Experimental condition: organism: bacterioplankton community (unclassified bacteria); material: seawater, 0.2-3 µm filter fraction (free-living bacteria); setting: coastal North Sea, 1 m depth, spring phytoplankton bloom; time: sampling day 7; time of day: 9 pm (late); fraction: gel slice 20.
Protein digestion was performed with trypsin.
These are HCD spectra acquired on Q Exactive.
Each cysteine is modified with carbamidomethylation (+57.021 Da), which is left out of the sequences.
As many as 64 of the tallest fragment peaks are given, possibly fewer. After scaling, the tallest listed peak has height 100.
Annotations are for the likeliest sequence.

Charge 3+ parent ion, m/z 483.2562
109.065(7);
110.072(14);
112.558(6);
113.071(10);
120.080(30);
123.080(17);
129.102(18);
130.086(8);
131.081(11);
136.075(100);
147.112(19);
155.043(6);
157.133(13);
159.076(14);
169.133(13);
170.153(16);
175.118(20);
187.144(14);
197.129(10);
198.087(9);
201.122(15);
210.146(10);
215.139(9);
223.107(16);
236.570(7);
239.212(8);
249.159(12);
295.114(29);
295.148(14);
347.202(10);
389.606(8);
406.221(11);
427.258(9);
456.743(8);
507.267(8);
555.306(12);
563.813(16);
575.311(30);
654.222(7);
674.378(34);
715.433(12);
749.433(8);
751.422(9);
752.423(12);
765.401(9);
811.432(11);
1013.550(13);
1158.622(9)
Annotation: imm H = 110.07, a2 = 131.08, imm Y = 136.08, b2 = 159.08, y1 = 175.12, internal LT-28 = 187.14, internal LT-18 = 197.13, internal LT = 215.14, y4-17^2 = 223.11, y3 = 347.20, y7^2 = 406.22, y8^2 = 456.74, y9^2 = 507.27, y10-17^2 = 555.31, y10^2 = 563.81, y5 = 575.31, y6 = 674.38, y7 = 811.43, y9 = 1013.55
Ranked matches:
1. TGYLTTHVLDTAR, 99%
Calculated monoisotopic mass: 1446.7467 Da | Precursor error: +0.1 ppm | Matched intensity: 51% | Bonds covered: 9 of 12 | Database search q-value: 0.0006 | Neutral mass: 1446.747 Da